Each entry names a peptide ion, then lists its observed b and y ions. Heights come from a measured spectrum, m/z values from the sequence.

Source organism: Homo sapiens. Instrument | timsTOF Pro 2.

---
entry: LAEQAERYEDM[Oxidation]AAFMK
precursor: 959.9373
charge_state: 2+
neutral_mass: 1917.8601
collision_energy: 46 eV
data:
  278.153: 56.2  # y2
  496.259: 69.8  # y4
  567.296: 100.0  # y5
  714.331: 23.5  # y6
  798.410: 88.9  # b7
  961.474: 80.2  # b8
  1205.543: 40.7  # b10
  1277.565: 18.5  # y10
  1494.653: 50.0  # b13

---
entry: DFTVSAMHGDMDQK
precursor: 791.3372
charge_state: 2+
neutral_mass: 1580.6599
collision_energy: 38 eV
data:
  275.171: 35.5  # y2
  364.150: 64.9  # b3
  390.198: 13.4  # y3
  463.219: 61.5  # b4
  521.239: 36.6  # y4
  550.251: 53.8  # b5
  621.288: 35.9  # b6
  636.266: 100.0  # y5
  693.287: 66.4  # y6
  752.328: 61.1  # b7
  830.346: 90.1  # y7
  889.387: 83.6  # b8
  946.409: 22.9  # b9
  961.387: 34.0  # y8
  1032.424: 66.4  # y9
  1061.436: 41.6  # b10
  1119.456: 34.0  # y10
  1192.476: 21.8  # b11
  1218.524: 42.4  # y11
  1307.503: 56.5  # b12
  1319.572: 28.2  # y12
  1435.562: 8.8  # b13

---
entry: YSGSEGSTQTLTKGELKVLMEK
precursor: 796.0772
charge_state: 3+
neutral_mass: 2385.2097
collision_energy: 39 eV
data:
  251.103: 66.7  # b2
  520.280: 46.7  # y4
  638.371: 91.1  # y11++
  699.331: 31.7  # b14++
  859.990: 26.1  # y15++
  932.016: 100.0  # y17++
  990.518: 34.4  # b19++
  996.538: 70.0  # y18++
  1040.054: 72.8  # y19++
  1046.591: 66.7  # y9
  1068.564: 75.0  # y20++

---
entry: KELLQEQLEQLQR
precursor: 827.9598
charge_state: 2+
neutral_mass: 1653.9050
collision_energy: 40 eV
data:
  612.372: 89.7  # b5
  673.363: 92.3  # y5
  1043.548: 100.0  # y8
  1284.691: 68.4  # y10
  1526.817: 46.1  # y12

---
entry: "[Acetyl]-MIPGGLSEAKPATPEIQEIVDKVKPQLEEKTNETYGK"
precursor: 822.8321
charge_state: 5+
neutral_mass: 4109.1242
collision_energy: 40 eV
data:
  287.142: 90.2  # b2
  367.198: 48.1  # y3
  384.195: 57.4  # b3
  597.288: 46.5  # y5
  611.322: 39.9  # b6
  648.337: 38.3  # b13++
  698.354: 37.7  # b7
  812.378: 82.0  # y7
  832.928: 79.2  # y14++
  882.462: 100.0  # y15++
  1004.023: 66.7  # y17++
  1052.553: 45.9  # b20++
  1053.557: 96.2  # y18++
  1110.067: 10.9  # b21++
  1110.099: 62.8  # y19++
  1198.559: 54.1  # y10
  1238.650: 64.5  # y21++
  1536.754: 22.9  # y13

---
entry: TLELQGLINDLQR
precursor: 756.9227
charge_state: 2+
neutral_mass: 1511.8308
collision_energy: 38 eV
data:
  215.139: 51.0  # b2
  344.182: 93.6  # b3
  416.262: 33.7  # y3
  531.289: 29.2  # y4
  585.324: 47.0  # b5
  642.346: 54.4  # b6
  645.331: 33.7  # y5
  755.430: 62.9  # b7
  758.416: 100.0  # y6
  871.500: 84.7  # y7
  928.521: 52.0  # y8
  1056.580: 36.1  # y9
  1169.664: 63.9  # y10
  1298.706: 46.0  # y11

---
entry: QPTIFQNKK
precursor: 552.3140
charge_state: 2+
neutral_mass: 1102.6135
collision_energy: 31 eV
data:
  389.251: 28.3  # y3
  440.250: 32.8  # b4
  517.309: 50.5  # y4
  664.378: 100.0  # y5
  777.462: 33.4  # y6
  878.509: 45.7  # y7
  957.515: 28.0  # b8

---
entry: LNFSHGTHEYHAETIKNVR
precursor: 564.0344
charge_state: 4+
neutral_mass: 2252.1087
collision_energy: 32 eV
data:
  388.230: 89.2  # y3
  430.253: 70.3  # y7++
  516.325: 60.0  # y4
  629.409: 85.2  # y5
  680.354: 70.3  # y11++
  730.457: 74.9  # y6
  748.884: 100.0  # y12++
  799.408: 93.2  # y13++
  812.861: 71.4  # b14++
  859.500: 34.3  # y7
  930.537: 96.0  # y8
  939.964: 30.9  # y16++
  1067.596: 31.4  # y9

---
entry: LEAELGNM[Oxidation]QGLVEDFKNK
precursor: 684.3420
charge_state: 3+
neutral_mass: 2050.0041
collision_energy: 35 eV
data:
  314.171: 65.2  # b3
  536.319: 70.2  # y4
  651.346: 96.3  # y5
  780.389: 65.2  # y6
  869.427: 100.0  # y15++
  879.457: 82.6  # y7
  904.946: 70.2  # y16++
  1049.563: 40.4  # y9

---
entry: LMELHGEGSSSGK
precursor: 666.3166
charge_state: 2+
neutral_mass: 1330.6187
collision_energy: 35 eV
data:
  245.132: 38.2  # b2
  291.166: 38.6  # y3
  374.174: 61.1  # b3
  378.198: 27.0  # y4
  465.230: 34.8  # y5
  487.258: 20.4  # b4
  522.252: 44.5  # y6
  624.317: 100.0  # b5
  651.294: 35.5  # y7
  681.339: 38.0  # b6
  708.316: 89.5  # y8
  810.381: 17.3  # b7
  845.375: 17.3  # y9
  867.403: 18.7  # b8
  954.435: 20.4  # b9
  958.459: 22.2  # y10
  1041.467: 27.0  # b10
  1087.501: 41.8  # y11
  1128.499: 30.3  # b11
  1185.521: 27.6  # b12
  1218.542: 30.1  # y12

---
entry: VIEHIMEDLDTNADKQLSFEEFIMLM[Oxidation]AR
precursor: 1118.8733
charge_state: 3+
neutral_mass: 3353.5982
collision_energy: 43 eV
data:
  393.191: 47.6  # y3
  479.261: 59.3  # b4
  506.276: 57.7  # y4
  592.345: 45.0  # b5
  637.316: 70.4  # y5
  750.400: 52.4  # y6
  897.469: 58.2  # y7
  926.941: 51.9  # b16++
  967.455: 70.4  # b8
  983.483: 61.9  # b17++
  1026.511: 42.8  # y8
  1026.999: 73.0  # b18++
  1080.527: 65.1  # y18++
  1080.539: 50.2  # b9
  1195.566: 72.5  # b10
  1302.622: 32.3  # y10
  1316.617: 36.0  # y22++
  1359.652: 57.7  # b23++
  1382.137: 28.1  # y23++
  1389.654: 100.0  # y11
  1425.172: 54.0  # b24++
  1590.750: 5.8  # b27++

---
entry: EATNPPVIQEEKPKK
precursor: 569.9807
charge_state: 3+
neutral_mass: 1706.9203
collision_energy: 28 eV
data:
  372.261: 23.2  # y3
  416.178: 15.0  # b4
  500.295: 26.9  # y8++
  598.356: 22.5  # y10++
  646.882: 100.0  # y11++
  703.904: 22.5  # y12++
  709.352: 10.2  # b7
  754.428: 25.0  # y13++
  886.499: 25.7  # y7
  999.583: 30.3  # y8